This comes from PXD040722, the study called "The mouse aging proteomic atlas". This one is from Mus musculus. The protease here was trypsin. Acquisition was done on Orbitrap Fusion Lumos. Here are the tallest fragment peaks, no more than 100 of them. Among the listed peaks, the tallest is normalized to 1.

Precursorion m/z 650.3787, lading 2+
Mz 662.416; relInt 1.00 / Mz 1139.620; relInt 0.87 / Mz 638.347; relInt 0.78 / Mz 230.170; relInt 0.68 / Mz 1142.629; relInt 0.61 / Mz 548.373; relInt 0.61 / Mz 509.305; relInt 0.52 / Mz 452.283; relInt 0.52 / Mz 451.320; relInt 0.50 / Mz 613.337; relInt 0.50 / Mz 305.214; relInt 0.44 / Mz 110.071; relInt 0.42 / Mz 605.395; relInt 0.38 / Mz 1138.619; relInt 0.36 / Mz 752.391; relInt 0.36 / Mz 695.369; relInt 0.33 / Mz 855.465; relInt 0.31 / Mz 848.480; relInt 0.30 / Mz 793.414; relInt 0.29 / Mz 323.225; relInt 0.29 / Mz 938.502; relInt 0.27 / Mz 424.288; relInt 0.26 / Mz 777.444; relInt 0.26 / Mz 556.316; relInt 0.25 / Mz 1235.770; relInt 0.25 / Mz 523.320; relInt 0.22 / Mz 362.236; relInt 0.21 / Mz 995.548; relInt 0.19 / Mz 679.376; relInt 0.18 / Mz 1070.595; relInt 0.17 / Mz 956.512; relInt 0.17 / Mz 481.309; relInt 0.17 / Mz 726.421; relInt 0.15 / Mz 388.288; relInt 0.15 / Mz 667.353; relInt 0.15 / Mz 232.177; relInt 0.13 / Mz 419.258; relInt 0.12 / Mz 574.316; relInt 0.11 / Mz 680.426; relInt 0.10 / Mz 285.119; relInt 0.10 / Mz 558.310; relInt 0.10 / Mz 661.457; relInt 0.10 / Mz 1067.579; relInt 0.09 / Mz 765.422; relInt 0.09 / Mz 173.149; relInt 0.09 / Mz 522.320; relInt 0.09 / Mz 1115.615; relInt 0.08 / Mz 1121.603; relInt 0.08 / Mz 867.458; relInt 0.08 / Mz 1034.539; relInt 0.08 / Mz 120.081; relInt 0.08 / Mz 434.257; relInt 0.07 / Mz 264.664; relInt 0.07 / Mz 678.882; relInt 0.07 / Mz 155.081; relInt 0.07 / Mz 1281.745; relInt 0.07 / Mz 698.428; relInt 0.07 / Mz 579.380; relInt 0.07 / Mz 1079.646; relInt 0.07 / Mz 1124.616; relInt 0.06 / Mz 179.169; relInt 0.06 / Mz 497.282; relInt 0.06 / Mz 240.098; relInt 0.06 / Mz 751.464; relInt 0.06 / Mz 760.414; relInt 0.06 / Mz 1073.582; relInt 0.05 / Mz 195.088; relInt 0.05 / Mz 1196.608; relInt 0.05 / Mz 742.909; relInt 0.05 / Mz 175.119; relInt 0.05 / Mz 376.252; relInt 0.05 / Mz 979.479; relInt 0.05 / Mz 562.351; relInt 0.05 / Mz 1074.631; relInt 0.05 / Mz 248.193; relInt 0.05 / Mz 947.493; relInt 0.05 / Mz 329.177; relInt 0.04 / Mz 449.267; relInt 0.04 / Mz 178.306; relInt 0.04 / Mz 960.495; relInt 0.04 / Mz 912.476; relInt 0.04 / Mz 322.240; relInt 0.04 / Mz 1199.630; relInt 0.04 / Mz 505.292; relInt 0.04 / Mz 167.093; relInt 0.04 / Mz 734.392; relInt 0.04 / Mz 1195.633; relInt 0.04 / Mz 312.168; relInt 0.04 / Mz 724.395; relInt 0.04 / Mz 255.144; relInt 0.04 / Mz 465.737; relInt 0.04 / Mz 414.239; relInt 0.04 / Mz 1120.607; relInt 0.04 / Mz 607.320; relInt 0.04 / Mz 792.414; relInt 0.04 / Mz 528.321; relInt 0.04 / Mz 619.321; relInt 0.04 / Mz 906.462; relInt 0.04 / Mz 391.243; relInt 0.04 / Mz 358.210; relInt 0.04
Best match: (tmtpro)-FADGGPK(tmtpro), 0.99
Modified residues: a TMTpro tag on the N-terminus and a TMTpro tag on K7
Error: -3.9 ppm
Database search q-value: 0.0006
Organism: Mus musculus
Precursor neutral mass: 1298.743 Da
Order not shown by the fragments: none
Assigned peaks: 120.081: imm. F, 305.214: whole tag, 424.288: a1+, 451.320: y1+, 452.283: b1+, 523.320: b2+, 548.373: y2+, 605.395: y3+, 638.347: b3+, 662.416: y4+, 695.369: b4+, 724.395: a5+, 752.391: b5+, 760.414: y5-NH3+, 777.444: y5+, 848.480: y6+